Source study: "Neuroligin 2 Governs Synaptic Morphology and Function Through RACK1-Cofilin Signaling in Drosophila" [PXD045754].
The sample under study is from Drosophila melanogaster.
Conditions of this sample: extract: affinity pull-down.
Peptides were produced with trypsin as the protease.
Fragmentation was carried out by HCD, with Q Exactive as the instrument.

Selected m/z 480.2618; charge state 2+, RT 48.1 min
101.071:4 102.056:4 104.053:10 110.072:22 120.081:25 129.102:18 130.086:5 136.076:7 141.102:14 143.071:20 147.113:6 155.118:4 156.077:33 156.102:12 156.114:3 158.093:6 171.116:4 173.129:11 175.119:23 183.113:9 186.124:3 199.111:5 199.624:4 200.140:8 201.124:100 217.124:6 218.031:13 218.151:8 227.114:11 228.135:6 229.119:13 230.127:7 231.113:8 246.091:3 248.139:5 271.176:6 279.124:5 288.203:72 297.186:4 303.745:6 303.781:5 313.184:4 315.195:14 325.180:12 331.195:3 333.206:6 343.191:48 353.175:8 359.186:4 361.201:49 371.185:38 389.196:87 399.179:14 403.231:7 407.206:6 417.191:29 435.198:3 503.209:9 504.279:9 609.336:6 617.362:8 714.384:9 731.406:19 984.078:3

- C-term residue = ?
  Arginine [R].

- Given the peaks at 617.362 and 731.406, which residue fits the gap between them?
  The match is asparagine (N): gap 114.044, residue mass 114.043.

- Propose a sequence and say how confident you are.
  DINLTDLR [confident]

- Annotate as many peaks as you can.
  175.119 -> y1 +R, 288.203 -> y2 +L, 403.231 -> y3 +D, 504.279 -> y4 +T, 617.362 -> y5 +L, 731.406 -> y6 +N, 229.119 -> b2 +DI, 158.093 -> y1-NH3, 271.176 -> y2-NH3, 714.384 -> y6-NH3, 201.124 -> a2